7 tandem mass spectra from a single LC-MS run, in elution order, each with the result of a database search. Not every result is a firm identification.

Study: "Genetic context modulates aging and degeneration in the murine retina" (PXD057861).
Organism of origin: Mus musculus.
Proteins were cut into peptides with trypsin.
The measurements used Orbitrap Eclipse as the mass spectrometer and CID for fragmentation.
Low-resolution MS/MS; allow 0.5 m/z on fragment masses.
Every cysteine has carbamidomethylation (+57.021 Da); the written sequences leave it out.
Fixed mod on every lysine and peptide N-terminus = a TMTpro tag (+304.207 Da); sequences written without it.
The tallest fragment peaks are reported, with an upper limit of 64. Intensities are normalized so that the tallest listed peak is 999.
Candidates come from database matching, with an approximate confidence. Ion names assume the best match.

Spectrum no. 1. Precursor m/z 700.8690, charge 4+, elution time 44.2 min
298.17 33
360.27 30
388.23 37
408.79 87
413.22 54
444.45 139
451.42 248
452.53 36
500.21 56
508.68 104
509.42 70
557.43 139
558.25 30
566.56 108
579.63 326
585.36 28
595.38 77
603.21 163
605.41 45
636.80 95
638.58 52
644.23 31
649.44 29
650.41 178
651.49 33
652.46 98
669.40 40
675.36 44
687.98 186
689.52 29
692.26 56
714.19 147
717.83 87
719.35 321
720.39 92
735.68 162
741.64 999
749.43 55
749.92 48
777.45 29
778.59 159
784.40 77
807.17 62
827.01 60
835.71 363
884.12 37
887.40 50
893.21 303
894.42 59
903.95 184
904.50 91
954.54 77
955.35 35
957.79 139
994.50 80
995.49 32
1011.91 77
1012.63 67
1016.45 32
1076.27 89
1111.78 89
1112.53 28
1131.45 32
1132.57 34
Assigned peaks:
  451.42 y1 +K
  579.63 y2 +Q
  650.41 y3 +A
  778.59 y4 +Q
  994.50 y6 +TD
  714.19 y7^2 +K
  807.17 y9^2 +DA
  835.71 y10^2 +G
  893.21 y11^2 +N(+0.98)
  957.79 y12^2 +E
  605.41 b3 +DAN
  719.35 b4 +N
  408.79 b5^2 +P
  887.40 b6 +A
  444.45 b6^2
  1016.45 b7 +E
  1131.45 b8 +N(+0.98)
  566.56 b8^2
  652.46 b10^2 +GD
  687.98 b11^2 +A
  903.95 b12^2 +K
  954.54 b13^2 +T
  1076.27 b15^2 +DQ
  1111.78 b16^2 +A
  452.53 y1+i
  651.49 y3+i
  720.39 b4+i
  995.49 y6+i
Putative peptide: DANNPAEN(+0.98)GDAKTDQAQK, firm, 98%
Mods: deamidation on N8
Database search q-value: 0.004

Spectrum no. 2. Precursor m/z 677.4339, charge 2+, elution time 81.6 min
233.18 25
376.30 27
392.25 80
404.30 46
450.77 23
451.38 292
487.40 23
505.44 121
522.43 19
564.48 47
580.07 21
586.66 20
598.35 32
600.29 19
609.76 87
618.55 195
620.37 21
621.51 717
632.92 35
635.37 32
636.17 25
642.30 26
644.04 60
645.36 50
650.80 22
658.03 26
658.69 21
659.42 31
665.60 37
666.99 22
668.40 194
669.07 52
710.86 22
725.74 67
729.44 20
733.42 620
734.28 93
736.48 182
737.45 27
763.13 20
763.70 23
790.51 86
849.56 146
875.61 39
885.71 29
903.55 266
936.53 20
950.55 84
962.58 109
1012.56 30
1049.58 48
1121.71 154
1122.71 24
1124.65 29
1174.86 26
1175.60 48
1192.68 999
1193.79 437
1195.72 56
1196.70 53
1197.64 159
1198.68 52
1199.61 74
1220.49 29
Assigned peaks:
  451.38 y1 +K
  564.48 y2 +I
  621.51 y3 +G
  736.48 y4 +D
  849.56 y5 +I
  962.58 y6 +L
  392.25 b1 +S
  505.44 b2 +L
  618.55 b3 +I
  733.42 b4 +D
  790.51 b5 +G
  903.55 b6 +I
  487.40 b2-18
  885.71 b6-18
  875.61 a6
  668.40 parent-18^2
  734.28 b4+i
  737.45 y4+i
Putative peptide: SLIDGIK, good, 95%
Mods: only the fixed ones
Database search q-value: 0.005
Peptide ends: one end was not made by the enzyme

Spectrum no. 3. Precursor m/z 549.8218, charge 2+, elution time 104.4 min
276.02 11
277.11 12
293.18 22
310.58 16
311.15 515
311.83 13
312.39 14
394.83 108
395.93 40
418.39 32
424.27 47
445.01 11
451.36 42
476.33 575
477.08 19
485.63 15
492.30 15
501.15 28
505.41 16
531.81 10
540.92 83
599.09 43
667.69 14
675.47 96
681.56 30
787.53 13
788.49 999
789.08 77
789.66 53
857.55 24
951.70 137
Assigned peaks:
  311.15 y2 +YE
  424.27 y3 +I
  681.56 y6 +SGL
  418.39 b1 +I
  505.41 b2 +S
  675.47 b4 +GL
  788.49 b5 +I
  951.70 b6 +Y
  293.18 y2-18
  540.92 parent-18^2
Putative peptide: ISGLIYE, firm, 98%
Mods: only the fixed ones
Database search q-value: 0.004
Peptide ends: one end was not made by the enzyme

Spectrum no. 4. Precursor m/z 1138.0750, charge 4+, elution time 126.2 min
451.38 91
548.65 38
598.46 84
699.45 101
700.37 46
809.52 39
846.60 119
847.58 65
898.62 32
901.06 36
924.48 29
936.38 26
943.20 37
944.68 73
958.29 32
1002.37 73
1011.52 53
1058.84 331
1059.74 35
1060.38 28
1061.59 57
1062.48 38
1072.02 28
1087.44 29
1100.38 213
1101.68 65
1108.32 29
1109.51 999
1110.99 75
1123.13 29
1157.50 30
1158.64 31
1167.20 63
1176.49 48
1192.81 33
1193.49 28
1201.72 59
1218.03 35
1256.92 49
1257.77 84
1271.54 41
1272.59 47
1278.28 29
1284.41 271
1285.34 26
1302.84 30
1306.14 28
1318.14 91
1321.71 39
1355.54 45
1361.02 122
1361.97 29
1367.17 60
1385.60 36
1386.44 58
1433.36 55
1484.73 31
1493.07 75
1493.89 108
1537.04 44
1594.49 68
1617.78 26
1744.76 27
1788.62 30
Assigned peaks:
  451.38 y1 +K
  598.46 y2 +F
  699.45 y3 +T
  846.60 y4 +F
  1061.59 y6 +SQ
  901.06 b10^2
  944.68 b11^2 +S
  1058.84 b13^2 +DL
  1158.64 y7-18
  1100.38 b14-18^2
  700.37 y3+i
  847.58 y4+i
  1062.48 y6+i
Putative peptide: EALKDEYDDLSDLTPAQQETLSDWDSQFTFK as its M+1 isotope, tentative, 45% / EALKDEYDDLSDLTPAQ(+0.98)QETLSDWDSQFTFK, speculative, 25% / EALKDEYDDLSDLTPAQQ(+0.98)ETLSDWDSQFTFK, speculative, 15%

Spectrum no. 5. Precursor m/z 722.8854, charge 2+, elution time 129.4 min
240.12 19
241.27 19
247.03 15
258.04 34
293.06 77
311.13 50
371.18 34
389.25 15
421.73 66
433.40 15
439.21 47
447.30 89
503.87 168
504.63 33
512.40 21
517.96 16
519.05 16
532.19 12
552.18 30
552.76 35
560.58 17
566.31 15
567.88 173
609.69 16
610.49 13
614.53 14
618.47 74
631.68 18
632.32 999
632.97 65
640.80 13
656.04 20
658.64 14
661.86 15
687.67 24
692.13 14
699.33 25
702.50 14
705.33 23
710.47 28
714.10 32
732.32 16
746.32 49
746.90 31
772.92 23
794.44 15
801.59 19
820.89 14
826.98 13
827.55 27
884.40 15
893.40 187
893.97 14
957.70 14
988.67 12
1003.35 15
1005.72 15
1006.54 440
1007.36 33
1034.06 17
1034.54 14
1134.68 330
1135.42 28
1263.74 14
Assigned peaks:
  311.13 y2 +EY
  439.21 y3 +Q
  552.18 y4 +L
  699.33 y5 +F
  827.55 y6 +Q
  618.47 b3 +ALE
  746.32 b4 +Q
  893.40 b5 +F
  1006.54 b6 +L
  1134.68 b7 +Q
  293.06 y2-18
  714.10 parent-18^2
  1007.36 b6+i
Putative peptide: ALEQFLQEY, firm, 99%
Mods: only the fixed ones
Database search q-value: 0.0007
Peptide ends: one end was not made by the enzyme

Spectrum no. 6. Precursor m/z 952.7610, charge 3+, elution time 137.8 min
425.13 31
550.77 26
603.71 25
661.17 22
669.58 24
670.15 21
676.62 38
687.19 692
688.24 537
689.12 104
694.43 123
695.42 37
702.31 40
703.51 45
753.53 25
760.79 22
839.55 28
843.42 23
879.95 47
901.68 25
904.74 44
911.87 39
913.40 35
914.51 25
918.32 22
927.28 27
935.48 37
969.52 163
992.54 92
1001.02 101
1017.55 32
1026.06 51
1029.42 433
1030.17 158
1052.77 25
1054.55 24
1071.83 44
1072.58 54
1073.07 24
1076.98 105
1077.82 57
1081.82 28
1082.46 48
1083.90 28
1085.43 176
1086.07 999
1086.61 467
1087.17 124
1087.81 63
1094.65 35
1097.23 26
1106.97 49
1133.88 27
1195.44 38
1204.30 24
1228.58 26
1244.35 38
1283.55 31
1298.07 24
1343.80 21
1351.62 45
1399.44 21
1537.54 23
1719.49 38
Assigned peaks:
  687.19 y6
  1228.58 y11
  702.31 b3 +FSY
  1029.42 b15^2
  1085.43 b16^2 +I
  1076.98 b16-18^2 or b16-17^2
Putative peptide: FSYPDPSQWTDEELGIPPDDED, tentative, 60%

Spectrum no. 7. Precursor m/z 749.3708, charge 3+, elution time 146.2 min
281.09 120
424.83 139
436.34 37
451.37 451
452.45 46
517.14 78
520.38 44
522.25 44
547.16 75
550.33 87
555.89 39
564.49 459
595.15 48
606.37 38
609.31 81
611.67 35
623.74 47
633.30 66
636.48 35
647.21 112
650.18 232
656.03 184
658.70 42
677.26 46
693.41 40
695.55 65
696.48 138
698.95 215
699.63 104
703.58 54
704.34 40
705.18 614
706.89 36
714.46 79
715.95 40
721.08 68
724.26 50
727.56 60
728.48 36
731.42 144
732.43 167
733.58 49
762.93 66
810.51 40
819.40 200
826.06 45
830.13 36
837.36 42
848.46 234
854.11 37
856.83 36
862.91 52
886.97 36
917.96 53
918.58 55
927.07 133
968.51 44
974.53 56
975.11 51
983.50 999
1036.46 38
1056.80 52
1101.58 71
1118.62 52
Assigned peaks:
  281.09 y2 +FD
  522.25 y4 +QL
  609.31 y5 +S
  837.36 y7 +DI
  1101.58 y9 +TY
  436.34 b1 +M
  550.33 b2 +N
  848.46 b5 +PNS
  424.83 b5^2
  705.18 b10^2
  762.93 b11^2 +D
  862.91 b13^2 +IS
  927.07 b14^2 +Q
  983.50 b15^2 +L
  564.49 b8-18^2
  696.48 b10-18^2
  819.40 b12^2 or y7-18
Putative peptide: MNPNSPSITYDISQLFD, firm, 99%
Mods: only the fixed ones
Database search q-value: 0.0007
Peptide ends: one end was not made by the enzyme